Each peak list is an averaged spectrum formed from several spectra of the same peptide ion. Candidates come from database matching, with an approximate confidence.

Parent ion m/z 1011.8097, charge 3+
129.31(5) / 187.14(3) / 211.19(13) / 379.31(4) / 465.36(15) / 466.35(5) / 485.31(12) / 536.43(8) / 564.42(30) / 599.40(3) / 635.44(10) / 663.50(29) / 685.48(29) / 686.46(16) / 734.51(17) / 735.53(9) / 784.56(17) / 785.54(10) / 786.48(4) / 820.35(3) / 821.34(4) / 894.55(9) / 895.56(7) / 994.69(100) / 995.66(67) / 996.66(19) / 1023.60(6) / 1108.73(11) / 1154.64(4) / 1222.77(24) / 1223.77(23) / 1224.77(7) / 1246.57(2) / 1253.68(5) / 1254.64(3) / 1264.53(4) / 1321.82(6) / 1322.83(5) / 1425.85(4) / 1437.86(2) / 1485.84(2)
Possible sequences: {"HLDVVVAC(cam)EDDDDNDVDIPLVSIYFR": "high, 99%"}
Mods: carbamidomethylation on C8
Chemical formula: C132H201N33O47S
Backbone bonds with an ion: 13 of 25
Assigned peaks: y3 at 485.31 | y5 at 685.48 | y6 at 784.56 | y8 at 994.69 | y10 at 1222.77 | y11 at 1321.82 | b4 at 465.36 | b5 at 564.42 | b6 at 663.50 | b7 at 734.51 | b8 at 894.55 | b9 at 1023.60 | b11 at 1253.68 | a5 at 536.43 | a6 at 635.44 | b4 isotope at 466.35 | y5 isotope at 686.46 | b7 isotope at 735.53 | y6 isotope at 785.54 | y8 isotope at 995.66 | y10 isotope at 1223.77 | b11 isotope at 1254.64 | y11 isotope at 1322.83

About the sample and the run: The sample was prepared from Zea mays. MS2 fragmentation method: HCD. Fragment m/z values are accurate only to about 0.5.